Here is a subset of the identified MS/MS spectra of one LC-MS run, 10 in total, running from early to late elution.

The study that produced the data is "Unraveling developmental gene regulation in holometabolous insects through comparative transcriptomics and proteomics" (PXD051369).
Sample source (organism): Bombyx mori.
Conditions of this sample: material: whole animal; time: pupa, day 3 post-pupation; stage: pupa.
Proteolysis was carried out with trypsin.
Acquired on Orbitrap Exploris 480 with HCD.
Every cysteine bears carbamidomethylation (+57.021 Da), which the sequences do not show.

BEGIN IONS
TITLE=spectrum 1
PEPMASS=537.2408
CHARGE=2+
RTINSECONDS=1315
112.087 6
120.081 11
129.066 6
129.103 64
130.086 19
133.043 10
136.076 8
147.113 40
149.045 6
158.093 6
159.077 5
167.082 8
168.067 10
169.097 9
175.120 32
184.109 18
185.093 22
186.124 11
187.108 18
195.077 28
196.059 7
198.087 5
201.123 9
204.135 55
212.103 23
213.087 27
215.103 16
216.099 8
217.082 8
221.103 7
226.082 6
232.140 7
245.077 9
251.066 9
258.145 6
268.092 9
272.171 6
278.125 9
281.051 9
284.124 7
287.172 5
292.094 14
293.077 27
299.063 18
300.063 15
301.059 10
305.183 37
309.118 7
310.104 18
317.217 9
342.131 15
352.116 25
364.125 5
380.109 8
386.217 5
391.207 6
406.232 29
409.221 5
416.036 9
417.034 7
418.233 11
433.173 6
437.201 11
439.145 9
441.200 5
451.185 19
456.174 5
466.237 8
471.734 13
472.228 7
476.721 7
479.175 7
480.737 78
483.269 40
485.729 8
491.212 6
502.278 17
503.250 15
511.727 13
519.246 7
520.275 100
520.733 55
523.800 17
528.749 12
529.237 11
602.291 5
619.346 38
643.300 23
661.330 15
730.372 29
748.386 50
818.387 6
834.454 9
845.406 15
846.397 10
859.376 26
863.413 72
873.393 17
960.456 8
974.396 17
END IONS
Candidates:
1. VDSECPPNR (90%)
Mods: only the fixed ones
Precursor mass error: +5.9 ppm
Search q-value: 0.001
What each peak is:
y1	175.120
y3	386.217
y4	483.269
y5	643.300
y7	859.376
y8	974.396
b2	215.103
y1-NH3	158.093
b3-H2O	284.124
a2	187.108
imm R-NH3	112.087
imm C(cam)	133.043

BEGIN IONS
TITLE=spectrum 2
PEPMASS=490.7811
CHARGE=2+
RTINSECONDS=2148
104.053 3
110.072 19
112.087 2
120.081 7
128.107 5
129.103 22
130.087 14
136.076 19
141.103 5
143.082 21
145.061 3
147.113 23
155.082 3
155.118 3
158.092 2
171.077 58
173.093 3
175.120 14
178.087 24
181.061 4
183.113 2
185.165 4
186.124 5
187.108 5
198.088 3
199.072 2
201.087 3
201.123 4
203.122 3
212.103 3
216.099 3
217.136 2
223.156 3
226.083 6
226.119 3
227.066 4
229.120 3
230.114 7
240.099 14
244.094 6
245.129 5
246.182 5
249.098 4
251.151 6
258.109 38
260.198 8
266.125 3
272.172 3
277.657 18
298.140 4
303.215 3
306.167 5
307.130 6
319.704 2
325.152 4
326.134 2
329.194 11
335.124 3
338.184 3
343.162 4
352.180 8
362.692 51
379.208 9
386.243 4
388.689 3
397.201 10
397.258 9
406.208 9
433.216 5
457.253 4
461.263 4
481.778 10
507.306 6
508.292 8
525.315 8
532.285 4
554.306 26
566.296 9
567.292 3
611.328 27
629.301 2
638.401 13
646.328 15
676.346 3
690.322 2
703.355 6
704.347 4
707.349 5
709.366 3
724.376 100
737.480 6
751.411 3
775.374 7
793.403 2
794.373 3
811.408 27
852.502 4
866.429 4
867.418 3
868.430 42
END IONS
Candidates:
1. QDVIQHIK (99%)
Mods: none
Precursor mass error: +2.6 ppm
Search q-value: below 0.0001
What each peak is:
y1	147.113
y2	260.198
y3	397.258
y4	525.315
y5	638.401
y5²⁺	319.704
y7	852.502
b2	244.094
b3	343.162
y1-H2O	129.103
y1-NH3	130.087
y4-H2O	507.306
y4-NH3	508.292
b2-H2O	226.083
b2-NH3	227.066
b3-H2O	325.152
b3-NH3	326.134
b5-H2O	566.296
b6-H2O	703.355
b6-H2O²⁺	352.180
a2	216.099
prec-H2O²⁺	481.778
imm H	110.072

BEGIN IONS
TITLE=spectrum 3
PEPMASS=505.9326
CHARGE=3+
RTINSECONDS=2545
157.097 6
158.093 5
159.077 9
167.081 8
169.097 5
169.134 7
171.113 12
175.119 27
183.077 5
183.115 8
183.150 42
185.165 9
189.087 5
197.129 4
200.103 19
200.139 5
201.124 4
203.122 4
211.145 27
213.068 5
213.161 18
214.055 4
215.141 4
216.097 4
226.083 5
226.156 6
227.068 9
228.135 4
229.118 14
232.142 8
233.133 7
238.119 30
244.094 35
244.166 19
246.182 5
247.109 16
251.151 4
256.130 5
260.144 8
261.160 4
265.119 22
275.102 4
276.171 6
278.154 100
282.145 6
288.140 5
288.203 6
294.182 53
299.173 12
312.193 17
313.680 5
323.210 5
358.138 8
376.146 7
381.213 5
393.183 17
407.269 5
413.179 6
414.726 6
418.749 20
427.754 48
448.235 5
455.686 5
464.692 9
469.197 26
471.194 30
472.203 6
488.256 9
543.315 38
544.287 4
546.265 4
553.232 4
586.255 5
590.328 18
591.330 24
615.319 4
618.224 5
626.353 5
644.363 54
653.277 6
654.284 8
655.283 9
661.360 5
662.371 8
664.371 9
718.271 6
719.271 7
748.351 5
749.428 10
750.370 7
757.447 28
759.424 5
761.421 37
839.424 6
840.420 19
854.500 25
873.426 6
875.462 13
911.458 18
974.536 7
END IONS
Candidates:
1. DQVAQVNPPKYEK (90%)
Mods: none
Precursor mass error: +2.0 ppm
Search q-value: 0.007
What each peak is:
y5	664.371
y6	761.421
y6²⁺	381.213
y7	875.462
y8	974.536
b2	244.094
b2-H2O	226.083
b2-NH3	227.068
a2	216.097
Looks chimeric with: SAPLTPTTPK/2 at m/z 506.79, with b2 159.077, y2 244.166, b3 256.130, y5 543.315, y6 644.363, y7 757.447, y8 854.500

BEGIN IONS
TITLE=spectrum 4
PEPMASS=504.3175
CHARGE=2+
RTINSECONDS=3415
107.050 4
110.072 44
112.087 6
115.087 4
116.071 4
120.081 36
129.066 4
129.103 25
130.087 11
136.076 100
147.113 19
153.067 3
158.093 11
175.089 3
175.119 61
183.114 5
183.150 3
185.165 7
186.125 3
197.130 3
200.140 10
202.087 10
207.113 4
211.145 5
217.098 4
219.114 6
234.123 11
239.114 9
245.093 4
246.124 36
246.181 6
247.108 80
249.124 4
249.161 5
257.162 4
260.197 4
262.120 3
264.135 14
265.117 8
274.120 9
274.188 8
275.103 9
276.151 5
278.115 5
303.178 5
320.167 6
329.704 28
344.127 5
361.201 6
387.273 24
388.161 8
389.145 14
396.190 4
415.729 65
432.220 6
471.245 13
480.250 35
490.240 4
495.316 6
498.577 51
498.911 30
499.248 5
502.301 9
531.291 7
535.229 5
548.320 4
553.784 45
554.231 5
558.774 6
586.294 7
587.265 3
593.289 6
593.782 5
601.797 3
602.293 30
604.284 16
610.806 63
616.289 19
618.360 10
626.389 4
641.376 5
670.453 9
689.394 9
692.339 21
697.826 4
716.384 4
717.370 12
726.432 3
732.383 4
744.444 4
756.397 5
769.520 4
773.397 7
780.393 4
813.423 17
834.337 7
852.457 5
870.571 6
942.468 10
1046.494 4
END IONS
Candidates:
1. HTVPLLTVK (90%)
Mods: none
Precursor mass error: +2.9 ppm
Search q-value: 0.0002
What each peak is:
y1	147.113
y2	246.181
y6	670.453
y7	769.520
y8	870.571
b2	239.114
b5	548.320
y1-H2O	129.103
y1-NH3	130.087
b3-H2O	320.167
b7-H2O	744.444
prec-H2O²⁺	495.316
imm H	110.072

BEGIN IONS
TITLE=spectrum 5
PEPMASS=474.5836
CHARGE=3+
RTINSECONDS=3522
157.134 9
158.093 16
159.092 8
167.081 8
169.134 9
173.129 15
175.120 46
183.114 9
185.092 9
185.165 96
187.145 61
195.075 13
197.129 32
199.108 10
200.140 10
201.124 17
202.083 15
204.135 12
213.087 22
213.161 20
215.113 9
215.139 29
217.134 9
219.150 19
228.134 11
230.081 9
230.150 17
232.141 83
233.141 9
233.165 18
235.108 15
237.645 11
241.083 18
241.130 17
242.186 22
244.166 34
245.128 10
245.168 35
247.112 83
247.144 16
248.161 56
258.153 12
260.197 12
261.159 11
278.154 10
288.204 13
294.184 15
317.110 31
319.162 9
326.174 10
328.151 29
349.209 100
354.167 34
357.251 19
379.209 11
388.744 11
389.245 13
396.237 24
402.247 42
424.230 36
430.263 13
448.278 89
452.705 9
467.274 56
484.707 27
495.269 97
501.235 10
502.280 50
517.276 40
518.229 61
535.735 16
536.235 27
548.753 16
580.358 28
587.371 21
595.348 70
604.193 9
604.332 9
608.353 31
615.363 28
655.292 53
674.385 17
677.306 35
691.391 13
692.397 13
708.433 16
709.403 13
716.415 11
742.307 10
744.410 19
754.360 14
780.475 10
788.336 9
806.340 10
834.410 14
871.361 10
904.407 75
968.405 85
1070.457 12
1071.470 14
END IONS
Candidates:
1. IVLKPEDM[Oxidation]DAFK (90%)
Mods: oxidation on M8
Precursor mass error: +1.2 ppm
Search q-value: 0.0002
What each peak is:
y2	294.184
y3²⁺	183.114
y6	742.307
y7	871.361
y8	968.405
y8²⁺	484.707
y9²⁺	548.753
b2	213.161
y8-CH4SO	904.407
y8-CH4SO²⁺	452.705
a2	185.165

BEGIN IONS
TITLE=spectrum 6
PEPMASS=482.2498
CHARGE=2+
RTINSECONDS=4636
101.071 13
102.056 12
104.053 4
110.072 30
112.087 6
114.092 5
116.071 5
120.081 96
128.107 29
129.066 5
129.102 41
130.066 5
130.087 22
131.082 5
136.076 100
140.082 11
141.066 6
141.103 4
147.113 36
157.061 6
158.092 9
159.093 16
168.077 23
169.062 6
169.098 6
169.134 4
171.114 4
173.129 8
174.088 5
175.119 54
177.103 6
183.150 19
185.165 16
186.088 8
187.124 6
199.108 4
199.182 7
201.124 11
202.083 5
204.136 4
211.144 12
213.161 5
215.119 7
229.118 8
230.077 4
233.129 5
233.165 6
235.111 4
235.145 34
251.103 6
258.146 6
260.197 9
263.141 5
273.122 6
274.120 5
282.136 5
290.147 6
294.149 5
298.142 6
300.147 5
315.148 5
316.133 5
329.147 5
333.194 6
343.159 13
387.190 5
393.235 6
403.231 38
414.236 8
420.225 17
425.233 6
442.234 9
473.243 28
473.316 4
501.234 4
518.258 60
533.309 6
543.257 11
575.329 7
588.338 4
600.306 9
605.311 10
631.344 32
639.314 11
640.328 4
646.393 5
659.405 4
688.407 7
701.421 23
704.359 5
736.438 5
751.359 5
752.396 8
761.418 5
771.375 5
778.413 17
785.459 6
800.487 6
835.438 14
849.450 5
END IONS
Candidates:
1. QGFLDLDR (99%)
Mods: none
Precursor mass error: +3.0 ppm
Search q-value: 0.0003
What each peak is:
y1	175.119
y2	290.147
y3	403.231
y4	518.258
y5	631.344
y6	778.413
y7	835.438
b2	186.088
y2-NH3	273.122
y4-NH3	501.234
b2-H2O	168.077
b2-NH3	169.062
b3-H2O	315.148
b3-NH3	316.133
b5-H2O	543.257
b7-H2O	771.375
a1	101.071
a2	158.092
prec-H2O²⁺	473.243
imm R-NH3	112.087
imm F	120.081
Looks chimeric with: NSDLISWK/2 at m/z 481.75, with y1 147.113, b2 202.083, y2 333.194, y3 420.225, y4 533.309, y5 646.393, y6 761.418

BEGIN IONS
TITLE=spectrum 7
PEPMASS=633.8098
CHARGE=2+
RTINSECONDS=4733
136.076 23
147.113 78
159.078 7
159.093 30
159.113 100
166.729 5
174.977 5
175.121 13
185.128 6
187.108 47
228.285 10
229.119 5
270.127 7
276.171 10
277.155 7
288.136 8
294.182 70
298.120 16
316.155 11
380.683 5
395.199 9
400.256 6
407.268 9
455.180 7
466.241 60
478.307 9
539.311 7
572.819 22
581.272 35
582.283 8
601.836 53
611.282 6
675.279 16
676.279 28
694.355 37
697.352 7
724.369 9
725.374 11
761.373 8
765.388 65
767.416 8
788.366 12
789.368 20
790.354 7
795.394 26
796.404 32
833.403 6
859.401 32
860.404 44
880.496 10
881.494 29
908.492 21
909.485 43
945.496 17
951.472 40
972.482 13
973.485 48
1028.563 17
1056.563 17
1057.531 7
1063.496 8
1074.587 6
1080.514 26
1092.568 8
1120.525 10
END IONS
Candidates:
1. SVEWAIDAGYR (99%)
Mods: none
Precursor mass error: +0.8 ppm
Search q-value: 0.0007
What each peak is:
y1	175.121
y3	395.199
y4	466.241
y5	581.272
y6	694.355
y7	765.388
y8	951.472
y9	1080.514
b2	187.108
b3	316.155
y9-NH3	1063.496
a2	159.113
imm Y	136.076
imm W	159.093

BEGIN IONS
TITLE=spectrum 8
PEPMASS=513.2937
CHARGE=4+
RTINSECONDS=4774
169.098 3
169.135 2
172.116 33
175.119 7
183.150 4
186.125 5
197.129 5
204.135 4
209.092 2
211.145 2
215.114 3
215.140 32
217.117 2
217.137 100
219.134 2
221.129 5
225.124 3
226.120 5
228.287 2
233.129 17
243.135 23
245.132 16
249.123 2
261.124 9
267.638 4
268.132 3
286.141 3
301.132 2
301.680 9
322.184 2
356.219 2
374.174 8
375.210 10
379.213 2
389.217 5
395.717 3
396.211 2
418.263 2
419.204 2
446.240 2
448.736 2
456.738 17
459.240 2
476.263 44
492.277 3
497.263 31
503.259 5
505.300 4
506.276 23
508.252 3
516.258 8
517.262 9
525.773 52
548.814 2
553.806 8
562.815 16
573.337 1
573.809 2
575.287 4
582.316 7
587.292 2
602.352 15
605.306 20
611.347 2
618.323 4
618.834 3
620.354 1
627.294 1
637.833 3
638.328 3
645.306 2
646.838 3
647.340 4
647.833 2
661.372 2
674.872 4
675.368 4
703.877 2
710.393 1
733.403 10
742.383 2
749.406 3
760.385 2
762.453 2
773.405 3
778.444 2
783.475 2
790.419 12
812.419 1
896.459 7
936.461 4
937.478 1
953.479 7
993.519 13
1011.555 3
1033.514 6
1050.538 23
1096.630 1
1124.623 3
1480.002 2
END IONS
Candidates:
1. RVENLHYVLPQVPSTIGK (99%)
Mods: none
Precursor mass error: +4.2 ppm
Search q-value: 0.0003
What each peak is:
y2	204.135
y4	418.263
y5	505.300
y6	602.352
y6²⁺	301.680
b6	749.406
b6²⁺	375.210
b7²⁺	456.738
b8²⁺	506.276
b9	1124.623
b9²⁺	562.815
b10²⁺	611.347
b11²⁺	675.368
y2-H2O	186.125
b8-H2O	993.519
b8-H2O²⁺	497.263
b9-H2O²⁺	553.806
a9	1096.630
internal PST-H2O	268.132
internal PST	286.141

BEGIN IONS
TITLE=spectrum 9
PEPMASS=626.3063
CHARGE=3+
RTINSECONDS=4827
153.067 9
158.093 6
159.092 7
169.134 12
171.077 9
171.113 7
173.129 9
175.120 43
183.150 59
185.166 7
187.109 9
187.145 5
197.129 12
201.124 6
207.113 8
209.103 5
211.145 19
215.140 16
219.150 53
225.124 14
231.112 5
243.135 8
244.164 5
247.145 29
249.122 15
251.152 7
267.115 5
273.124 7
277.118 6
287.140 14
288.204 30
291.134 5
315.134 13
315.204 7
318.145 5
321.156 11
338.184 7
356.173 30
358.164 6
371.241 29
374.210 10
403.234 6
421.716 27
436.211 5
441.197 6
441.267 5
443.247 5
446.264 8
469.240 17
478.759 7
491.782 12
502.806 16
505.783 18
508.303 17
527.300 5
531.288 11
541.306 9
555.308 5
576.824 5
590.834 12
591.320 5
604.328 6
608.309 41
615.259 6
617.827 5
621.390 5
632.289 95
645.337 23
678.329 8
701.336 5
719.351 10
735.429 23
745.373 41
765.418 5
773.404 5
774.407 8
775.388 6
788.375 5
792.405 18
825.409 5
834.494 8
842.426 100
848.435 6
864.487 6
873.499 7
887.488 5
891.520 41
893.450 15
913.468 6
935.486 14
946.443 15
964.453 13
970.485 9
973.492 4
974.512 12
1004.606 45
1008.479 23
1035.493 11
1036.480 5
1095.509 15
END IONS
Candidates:
1. FAHLYSSTGAPIYMYR (99%)
Mods: none
Precursor mass error: -0.4 ppm
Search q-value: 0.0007
What each peak is:
y1	175.120
y2	338.184
y4	632.289
y5	745.373
y6	842.426
y6²⁺	421.716
y7	913.468
y8	970.485
b3	356.173
b6	719.351
b9	964.453
b10	1035.493
y1-NH3	158.093
y2-NH3	321.156
y4-NH3	615.259
b6-H2O	701.336
b7-H2O	788.375
b9-H2O	946.443
internal PIY	374.210

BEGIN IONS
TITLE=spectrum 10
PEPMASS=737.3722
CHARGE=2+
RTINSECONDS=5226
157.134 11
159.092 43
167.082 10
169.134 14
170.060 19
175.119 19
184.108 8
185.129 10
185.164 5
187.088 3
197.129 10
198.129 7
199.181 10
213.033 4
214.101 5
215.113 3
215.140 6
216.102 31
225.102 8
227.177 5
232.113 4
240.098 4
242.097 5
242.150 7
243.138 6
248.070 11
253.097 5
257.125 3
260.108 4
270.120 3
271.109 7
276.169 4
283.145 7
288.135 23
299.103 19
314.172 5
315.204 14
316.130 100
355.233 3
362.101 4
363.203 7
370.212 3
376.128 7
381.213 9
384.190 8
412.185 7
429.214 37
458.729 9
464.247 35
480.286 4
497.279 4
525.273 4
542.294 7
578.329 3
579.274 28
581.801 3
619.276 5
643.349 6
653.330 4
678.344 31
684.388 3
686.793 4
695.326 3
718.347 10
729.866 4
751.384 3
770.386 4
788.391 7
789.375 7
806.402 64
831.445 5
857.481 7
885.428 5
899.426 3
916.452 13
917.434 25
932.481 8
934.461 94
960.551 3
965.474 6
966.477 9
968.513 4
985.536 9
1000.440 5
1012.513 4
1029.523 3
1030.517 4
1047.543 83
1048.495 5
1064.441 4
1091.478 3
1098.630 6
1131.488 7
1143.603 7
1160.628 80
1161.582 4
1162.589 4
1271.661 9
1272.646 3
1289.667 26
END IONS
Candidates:
1. SCQIQTLYVSFK (90%)
Mods: only the fixed ones
Precursor mass error: -2.4 ppm
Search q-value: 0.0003
What each peak is:
y3	381.213
y4	480.286
y5	643.349
y7	857.481
y8	985.536
y9	1098.630
b2	248.070
b3	376.128
y3-H2O	363.203
y6-NH3²⁺	370.212
y8-NH3	968.513